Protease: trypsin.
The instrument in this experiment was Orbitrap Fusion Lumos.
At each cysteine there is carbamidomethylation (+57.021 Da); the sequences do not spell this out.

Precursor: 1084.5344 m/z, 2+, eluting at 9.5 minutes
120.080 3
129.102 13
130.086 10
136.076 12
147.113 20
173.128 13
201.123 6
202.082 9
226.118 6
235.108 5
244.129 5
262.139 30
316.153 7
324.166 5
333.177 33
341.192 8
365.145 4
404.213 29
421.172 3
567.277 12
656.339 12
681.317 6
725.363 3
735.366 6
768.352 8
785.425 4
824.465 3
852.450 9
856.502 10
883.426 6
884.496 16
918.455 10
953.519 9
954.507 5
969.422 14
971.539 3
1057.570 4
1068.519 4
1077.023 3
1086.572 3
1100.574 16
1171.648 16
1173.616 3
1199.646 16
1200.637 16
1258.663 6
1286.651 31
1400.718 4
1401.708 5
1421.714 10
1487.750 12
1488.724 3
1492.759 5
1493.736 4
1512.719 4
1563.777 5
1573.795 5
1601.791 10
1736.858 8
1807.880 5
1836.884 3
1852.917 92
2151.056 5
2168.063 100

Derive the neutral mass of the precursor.
The value is 2167.054 Da, the product of (m/z − 1.00728) and 2.

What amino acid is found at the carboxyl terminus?
Lysine (K).

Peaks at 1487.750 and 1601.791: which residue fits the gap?
The residue matching the gap of 114.041 is asparagine (N), residue mass 114.043.

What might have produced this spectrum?
#1 SLDPSRPVTFVSNSNYAADK (prob. 0.99)

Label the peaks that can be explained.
{"imm. F": 120.080, "y1-18": 129.102, "y1-17": 130.086, "imm. Y": 136.076, "y1": 147.113, "a2": 173.128, "b2": 201.123, "int SN": 202.082, "int YA": 235.108, "y2-18": 244.129, "y2": 262.139, "b3": 316.153, "y3": 333.177, "int PSR": 341.192, "int SNY": 365.145, "y4": 404.213, "int YAAD": 421.172, "y5": 567.277, "b6": 656.339, "y6": 681.317, "y7": 768.352, "a8": 824.465, "b8": 852.450, "b17^2": 918.455, "y9": 969.422, "b10": 1100.574, "a11": 1171.648, "b11": 1199.646, "b13": 1400.718, "b14": 1487.750, "y14": 1512.719, "a15": 1573.795, "b15": 1601.791, "y17": 1852.917, "precursor": 2168.063}

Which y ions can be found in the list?
y1, y2, y3, y4, y5, y6, y7, y9, y14 and y17.

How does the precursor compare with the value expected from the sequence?
-0.1 ppm, based on a calculated m/z of 1084.5346.